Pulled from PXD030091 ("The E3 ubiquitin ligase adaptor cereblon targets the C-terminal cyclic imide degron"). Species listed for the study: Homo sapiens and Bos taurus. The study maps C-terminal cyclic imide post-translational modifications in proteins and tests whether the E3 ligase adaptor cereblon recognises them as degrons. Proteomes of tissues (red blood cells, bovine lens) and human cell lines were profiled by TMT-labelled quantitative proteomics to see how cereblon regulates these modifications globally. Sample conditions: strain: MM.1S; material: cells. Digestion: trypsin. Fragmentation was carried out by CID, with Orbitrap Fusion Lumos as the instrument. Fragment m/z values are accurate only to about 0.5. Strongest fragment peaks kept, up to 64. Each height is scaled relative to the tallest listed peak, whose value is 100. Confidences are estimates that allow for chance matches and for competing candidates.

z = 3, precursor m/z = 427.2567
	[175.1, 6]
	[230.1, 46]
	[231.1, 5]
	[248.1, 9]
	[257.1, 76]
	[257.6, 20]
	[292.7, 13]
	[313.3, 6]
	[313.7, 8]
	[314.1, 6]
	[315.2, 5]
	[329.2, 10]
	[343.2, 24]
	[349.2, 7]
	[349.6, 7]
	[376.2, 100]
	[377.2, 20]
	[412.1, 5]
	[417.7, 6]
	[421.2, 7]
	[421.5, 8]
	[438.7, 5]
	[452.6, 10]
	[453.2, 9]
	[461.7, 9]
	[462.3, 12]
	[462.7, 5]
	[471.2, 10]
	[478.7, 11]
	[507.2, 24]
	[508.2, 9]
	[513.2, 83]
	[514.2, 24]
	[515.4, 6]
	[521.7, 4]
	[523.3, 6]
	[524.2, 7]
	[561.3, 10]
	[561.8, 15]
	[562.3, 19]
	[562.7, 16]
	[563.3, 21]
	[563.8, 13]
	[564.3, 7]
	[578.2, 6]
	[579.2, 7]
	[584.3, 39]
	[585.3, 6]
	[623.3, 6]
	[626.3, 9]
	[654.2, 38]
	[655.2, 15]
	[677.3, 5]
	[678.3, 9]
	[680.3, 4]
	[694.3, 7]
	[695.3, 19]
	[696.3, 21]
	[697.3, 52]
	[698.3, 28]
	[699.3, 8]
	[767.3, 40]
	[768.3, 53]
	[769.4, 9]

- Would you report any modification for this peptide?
  Yes, report a TMT 6/10/11-plex tag on the N-terminus and a TMT 6/10/11-plex tag on K7.

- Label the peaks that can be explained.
  * 376.2 = y1
* 513.2 = y2
* 257.1 = y2^2
* 697.3 = y4
* 767.3 = b5
* 654.2 = b4
* 698.3 = y4 iso1
* 514.2 = y2 iso1
* 377.2 = y1 iso1
* 655.2 = b4 iso1
* 452.6 = b6^2
* 461.7 = y6^2
* 626.3 = y3
* 421.5 = parent-18^3
* 313.7 = y3^2
* 349.2 = y4^2
* 417.7 = y5^2
* 680.3 = y4-17

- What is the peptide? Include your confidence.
  [TMT6plex]-ESHALHK[TMT6plex]
Assignment confidence: 95%

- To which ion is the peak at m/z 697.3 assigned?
  m/z 697.3 corresponds to y4, i.e. the last 4 residues (ALHK), charge 1+.